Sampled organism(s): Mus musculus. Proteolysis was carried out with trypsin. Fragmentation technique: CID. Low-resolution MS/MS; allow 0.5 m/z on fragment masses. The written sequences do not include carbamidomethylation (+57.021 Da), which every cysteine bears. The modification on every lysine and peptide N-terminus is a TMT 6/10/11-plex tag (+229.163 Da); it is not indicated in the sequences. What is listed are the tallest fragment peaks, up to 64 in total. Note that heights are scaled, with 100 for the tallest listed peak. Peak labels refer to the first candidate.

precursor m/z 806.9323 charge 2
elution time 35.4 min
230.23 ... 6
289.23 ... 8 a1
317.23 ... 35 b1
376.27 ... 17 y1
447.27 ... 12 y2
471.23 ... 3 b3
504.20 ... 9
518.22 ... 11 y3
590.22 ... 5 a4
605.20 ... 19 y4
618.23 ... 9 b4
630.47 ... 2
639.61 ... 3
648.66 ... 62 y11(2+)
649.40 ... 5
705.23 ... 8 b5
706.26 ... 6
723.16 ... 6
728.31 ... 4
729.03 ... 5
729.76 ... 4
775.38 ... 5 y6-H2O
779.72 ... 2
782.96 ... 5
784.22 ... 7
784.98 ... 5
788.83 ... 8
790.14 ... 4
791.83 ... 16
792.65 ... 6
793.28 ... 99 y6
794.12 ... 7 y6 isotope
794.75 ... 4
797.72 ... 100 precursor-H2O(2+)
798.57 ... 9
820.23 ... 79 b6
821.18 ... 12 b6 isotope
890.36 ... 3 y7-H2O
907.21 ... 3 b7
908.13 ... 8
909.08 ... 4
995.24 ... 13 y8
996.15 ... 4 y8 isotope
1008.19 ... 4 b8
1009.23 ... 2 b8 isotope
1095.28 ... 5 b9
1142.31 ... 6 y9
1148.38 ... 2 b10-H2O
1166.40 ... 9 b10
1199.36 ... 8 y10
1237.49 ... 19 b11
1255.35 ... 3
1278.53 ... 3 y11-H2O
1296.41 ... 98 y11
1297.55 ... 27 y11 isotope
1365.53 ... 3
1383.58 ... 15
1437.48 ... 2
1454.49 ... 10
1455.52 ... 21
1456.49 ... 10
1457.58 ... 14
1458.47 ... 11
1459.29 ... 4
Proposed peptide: SPGFSDSTSAAK
Conf.: 99%
Other contenders: n/a
PTMs: only the fixed ones; Chemical formula: C64[13C]8H115N15[15N]2O24; Calculated mass: 1611.8510 Da; Precursor error: -0.6 ppm; Bond coverage: 11 of 11; From protein: Microtubule-associated protein 1B (Map1b, P14873); Residues: 1793-1804; Precursor neutral mass: 1611.850 Da; Residues the ladder does not order: none